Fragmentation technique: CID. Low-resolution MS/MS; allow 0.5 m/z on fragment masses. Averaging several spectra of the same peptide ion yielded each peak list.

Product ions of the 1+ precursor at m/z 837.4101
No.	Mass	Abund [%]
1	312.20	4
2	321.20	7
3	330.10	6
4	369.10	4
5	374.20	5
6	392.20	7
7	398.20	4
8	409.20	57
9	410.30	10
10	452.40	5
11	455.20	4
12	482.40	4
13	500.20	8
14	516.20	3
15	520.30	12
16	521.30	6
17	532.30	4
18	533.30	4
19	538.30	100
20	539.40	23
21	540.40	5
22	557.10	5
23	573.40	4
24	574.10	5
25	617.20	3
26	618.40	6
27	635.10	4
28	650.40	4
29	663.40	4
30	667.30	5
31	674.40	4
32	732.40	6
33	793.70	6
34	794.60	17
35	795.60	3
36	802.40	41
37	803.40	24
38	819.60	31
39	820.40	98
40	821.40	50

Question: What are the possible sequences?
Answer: GIEEAYR - 99%

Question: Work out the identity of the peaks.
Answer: 538.30: y(4); 820.40: parent-NH3; 409.20: y(3); 539.40: y(4) isotope; 520.30: y(4)-H2O; 410.30: y(3) isotope; 500.20: b(5)

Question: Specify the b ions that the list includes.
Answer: b5.

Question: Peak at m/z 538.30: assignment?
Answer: That's y(4) at m/z 538.30, in other words the last 4 residues (EAYR), charge 1+.